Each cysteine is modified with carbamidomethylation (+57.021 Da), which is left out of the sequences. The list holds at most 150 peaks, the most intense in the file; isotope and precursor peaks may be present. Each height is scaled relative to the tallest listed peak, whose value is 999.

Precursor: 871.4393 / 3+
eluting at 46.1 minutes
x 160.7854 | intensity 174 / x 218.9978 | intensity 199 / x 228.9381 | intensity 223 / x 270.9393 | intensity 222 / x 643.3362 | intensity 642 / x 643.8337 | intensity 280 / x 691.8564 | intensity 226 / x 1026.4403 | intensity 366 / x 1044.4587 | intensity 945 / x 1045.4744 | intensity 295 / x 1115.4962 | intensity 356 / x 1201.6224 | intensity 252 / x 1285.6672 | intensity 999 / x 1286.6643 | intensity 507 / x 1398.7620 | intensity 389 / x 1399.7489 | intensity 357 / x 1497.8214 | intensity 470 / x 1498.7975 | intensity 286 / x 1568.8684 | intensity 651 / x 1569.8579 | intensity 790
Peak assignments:
y11 1044.4587
y12 1115.4962
b11 1285.6672
b11(2+) 643.3362
b12 1398.7620
b13 1497.8214
b14 1568.8684
y11-18 1026.4403
b11(2+) M+1 643.8337
b11 M+1 1286.6643
Likeliest peptide: LTTDLLDRIDEIVAPGQTIGDDGNA, 60%
Neutral mass: 2611.296 Da

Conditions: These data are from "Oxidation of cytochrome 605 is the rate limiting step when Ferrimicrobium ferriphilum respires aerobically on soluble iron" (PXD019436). The sample was obtained from Ferrimicrobium acidiphilum DSM 19497. The sample: strain: DSM 19497; material: cells. Enzyme used for proteolysis: trypsin. MS/MS on Orbitrap Fusion, fragmentation by HCD.